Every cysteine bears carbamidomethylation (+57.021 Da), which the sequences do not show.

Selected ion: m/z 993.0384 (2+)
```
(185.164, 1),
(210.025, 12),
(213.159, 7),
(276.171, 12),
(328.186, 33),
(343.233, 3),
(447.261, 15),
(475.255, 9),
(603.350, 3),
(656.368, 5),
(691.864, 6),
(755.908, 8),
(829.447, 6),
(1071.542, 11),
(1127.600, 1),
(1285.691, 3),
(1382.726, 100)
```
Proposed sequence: LVDFKPGTTEIQPALAER (prob. 90%)
Modified residues: none; Precursor error: -0.3 ppm; Intensity explained: 93%; Cleavages seen: 6 of 17; From protein: Dipeptide ABC transporter-periplasmic binding protein (dppA-I, Q88PG8); Species: Pseudomonas putida; Stretches of unproven order: L1-V2, P6-T8, T9-Q12, P13-R18
Peak identities:
```
(185.164, 1) = a(2),
(210.025, 12) = ?,
(213.159, 7) = b(2),
(276.171, 12) = FK internal,
(328.186, 33) = b(3),
(343.233, 3) = ?,
(447.261, 15) = a(4),
(475.255, 9) = b(4),
(603.350, 3) = b(5),
(656.368, 5) = y(6),
(691.864, 6) = y(13)^2+,
(755.908, 8) = y(14)^2+,
(829.447, 6) = y(15)^2+,
(1071.542, 11) = b(10)-17,
(1127.600, 1) = y(10),
(1285.691, 3) = ?,
(1382.726, 100) = y(13)
```

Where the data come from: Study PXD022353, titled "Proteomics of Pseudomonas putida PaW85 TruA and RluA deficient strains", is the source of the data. Source organism: Pseudomonas putida KT2440. Experimental condition: strain: PaW85 (KT2440 isogenic); material: whole cells; genotype: truA deletion; medium: M9 glucose + casamino acids; time: mid-log phase. enzyme=trypsin. Instrument: LTQ Orbitrap XL.